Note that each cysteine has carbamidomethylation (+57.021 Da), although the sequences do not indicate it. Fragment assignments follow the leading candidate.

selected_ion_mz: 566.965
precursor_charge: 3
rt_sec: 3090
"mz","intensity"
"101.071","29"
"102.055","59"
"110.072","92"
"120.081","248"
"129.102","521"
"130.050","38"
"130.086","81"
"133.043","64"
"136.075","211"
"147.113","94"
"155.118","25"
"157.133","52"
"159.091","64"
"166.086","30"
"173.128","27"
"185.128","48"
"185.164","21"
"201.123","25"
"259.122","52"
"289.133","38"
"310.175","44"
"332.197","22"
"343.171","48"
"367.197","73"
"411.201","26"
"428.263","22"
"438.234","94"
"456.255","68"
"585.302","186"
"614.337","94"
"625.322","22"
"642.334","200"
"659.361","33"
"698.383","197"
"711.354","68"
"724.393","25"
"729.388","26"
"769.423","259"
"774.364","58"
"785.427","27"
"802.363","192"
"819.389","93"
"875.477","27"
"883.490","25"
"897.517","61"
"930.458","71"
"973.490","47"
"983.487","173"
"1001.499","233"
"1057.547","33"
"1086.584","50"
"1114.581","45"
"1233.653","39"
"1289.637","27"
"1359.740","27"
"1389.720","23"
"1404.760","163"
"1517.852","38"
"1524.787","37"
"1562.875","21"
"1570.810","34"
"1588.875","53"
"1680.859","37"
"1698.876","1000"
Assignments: 147.113 [y1] | 310.175 [y2] | 367.197 [y3] | 438.234 [y4] | 585.302 [y5] | 698.383 [y6] | 769.423 [y7] | 897.517 [y8] | 1057.547 [y9] | 785.427 [y13++] | 130.050 [b1] | 343.171 [b3] | 456.255 [b4] | 642.334 [b5] | 802.363 [b6] | 930.458 [b7] | 1001.499 [b8] | 1114.581 [b9] | 129.102 [y1-H2O] | 130.086 [y1-NH3] | 983.487 [b8-H2O] | 102.055 [a1] | 428.263 [a4] | 614.337 [a5] | 1086.584 [a9] | 1698.876 [prec] | 157.133 [AI-CO internal] | 185.128 [AI internal] | 289.133 [CK internal] | 332.197 [AIF internal] | 120.081 [imm(F)] | 133.043 [imm(C(cam))] | 136.075 [imm(Y)] | 159.091 [imm(W)]
Peptide call: (ac)-SGRLWCKAIFAGYK 0.99
Mods: acetylation on the N-terminus
Molecular formula: C79H119N21O19S
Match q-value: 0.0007
Species: Mus musculus
Precursor neutral mass: 1697.873 Da
Stretches of unproven order: G2-R3

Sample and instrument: Sample organism: Mus musculus. Sample details: extract: 80% acetonitrile supernatant, HLB solid phase extraction, reduced and alkylated peptides. Digestion: none; peptides measured without protease treatment. MS instrument: Q Exactive.